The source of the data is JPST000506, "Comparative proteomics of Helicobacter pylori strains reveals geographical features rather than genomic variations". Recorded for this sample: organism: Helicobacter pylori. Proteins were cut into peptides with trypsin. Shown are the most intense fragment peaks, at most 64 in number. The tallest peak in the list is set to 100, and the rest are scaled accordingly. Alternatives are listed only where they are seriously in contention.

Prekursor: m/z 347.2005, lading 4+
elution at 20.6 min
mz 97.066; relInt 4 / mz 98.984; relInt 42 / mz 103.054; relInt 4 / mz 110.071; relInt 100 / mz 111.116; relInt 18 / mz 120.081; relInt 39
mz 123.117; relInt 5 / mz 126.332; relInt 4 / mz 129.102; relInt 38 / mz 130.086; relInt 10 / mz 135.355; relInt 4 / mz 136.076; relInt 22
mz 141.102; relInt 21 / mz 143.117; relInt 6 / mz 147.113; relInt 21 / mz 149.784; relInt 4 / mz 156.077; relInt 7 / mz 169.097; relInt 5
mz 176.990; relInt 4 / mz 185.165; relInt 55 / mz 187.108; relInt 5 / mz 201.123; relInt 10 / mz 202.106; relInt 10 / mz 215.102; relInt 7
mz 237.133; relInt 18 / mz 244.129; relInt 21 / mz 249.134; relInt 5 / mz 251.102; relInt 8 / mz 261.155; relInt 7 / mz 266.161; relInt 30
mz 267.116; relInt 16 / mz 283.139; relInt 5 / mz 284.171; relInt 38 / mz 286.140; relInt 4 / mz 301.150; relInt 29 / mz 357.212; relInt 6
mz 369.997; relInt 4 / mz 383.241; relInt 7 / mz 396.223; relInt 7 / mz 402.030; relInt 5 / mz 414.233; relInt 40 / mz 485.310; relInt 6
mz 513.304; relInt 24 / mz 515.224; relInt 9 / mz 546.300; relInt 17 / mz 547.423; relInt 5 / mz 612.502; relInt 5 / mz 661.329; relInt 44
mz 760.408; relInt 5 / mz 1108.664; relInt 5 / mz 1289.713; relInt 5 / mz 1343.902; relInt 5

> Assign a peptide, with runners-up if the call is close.
KDIGVLVDYVHK [99%]

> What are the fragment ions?
110.071	imm H
129.102	y(1)-18
130.086	y(1)-17
136.076	imm Y
147.113	y(1)
187.108	internal VD-28
215.102	internal VD
237.133	internal VH
244.129	b(2)
266.161	y(2)-18
284.171	y(2)
286.140	internal DIG
357.212	b(3)
383.241	y(3)
396.223	b(4)-18
414.233	b(4)
485.310	a(5)
513.304	b(5)
515.224	internal DYVH
546.300	y(4)
661.329	y(5)
760.408	y(6)

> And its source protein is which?
Bifunctional DNA-directed RNA polymerase subunit beta-beta' (rpoBC, O25806, Helicobacter pylori), residues 1975 to 1986.